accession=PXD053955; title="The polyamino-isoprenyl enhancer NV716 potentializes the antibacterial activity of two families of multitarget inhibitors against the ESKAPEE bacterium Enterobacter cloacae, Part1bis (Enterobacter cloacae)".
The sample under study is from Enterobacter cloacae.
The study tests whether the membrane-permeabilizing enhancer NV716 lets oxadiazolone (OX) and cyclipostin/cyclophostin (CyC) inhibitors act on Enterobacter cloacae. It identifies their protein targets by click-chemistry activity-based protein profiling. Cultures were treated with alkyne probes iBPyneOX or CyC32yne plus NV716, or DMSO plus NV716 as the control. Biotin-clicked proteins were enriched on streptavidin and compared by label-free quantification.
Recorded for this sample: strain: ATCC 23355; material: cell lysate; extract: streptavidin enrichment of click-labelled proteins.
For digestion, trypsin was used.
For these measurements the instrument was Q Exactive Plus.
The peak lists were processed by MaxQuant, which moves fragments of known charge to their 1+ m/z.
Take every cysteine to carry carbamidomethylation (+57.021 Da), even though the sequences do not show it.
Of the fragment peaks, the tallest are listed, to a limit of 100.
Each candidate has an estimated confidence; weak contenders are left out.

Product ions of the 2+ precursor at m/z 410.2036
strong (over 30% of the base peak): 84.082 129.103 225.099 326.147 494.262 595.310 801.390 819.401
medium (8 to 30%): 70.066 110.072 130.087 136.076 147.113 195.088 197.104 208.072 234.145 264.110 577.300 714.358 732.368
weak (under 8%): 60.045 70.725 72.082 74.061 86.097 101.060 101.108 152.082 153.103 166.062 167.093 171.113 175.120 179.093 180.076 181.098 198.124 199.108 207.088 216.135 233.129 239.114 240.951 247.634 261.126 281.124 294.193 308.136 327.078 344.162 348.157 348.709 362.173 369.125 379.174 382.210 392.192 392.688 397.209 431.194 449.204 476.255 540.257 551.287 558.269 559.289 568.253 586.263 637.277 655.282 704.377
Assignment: SHTPYSK
Estimated confidence: 99%
Not ruled out: none
PTMs: none
Chemical formula: C36H54N10O12
Mass error: +0.5 ppm
Bond coverage: 6 of 6
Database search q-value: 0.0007
From protein: Cytidine deaminase (cdd, A0AA42QXZ8)
Residues: 202-208
Order not fixed by the main ion series: none
Marked peaks:
147.113 y1
234.145 y2
397.209 y3
494.262 y4
247.634 y4^2+
595.310 y5
732.368 y6
225.099 b2
326.147 b3
586.263 b5
129.103 y1-H2O
130.087 y1-NH3
216.135 y2-H2O
476.255 y4-H2O
577.300 y5-H2O
714.358 y6-H2O
207.088 b2-H2O
308.136 b3-H2O
568.253 b5-H2O
655.282 b6-H2O
60.045 a1
197.104 a2
558.269 a5
819.401 parent
171.113 internal TP-CO
181.098 internal TP-H2O
199.108 internal TP
233.129 internal PY-CO
239.114 internal HT
261.126 internal PY
344.162 internal TPY-H2O
348.157 internal PYS
362.173 internal TPY
449.204 internal TPYS
70.066 immonium P
74.061 immonium T
84.082 immonium K-NH3
101.108 immonium K
110.072 immonium H
136.076 immonium Y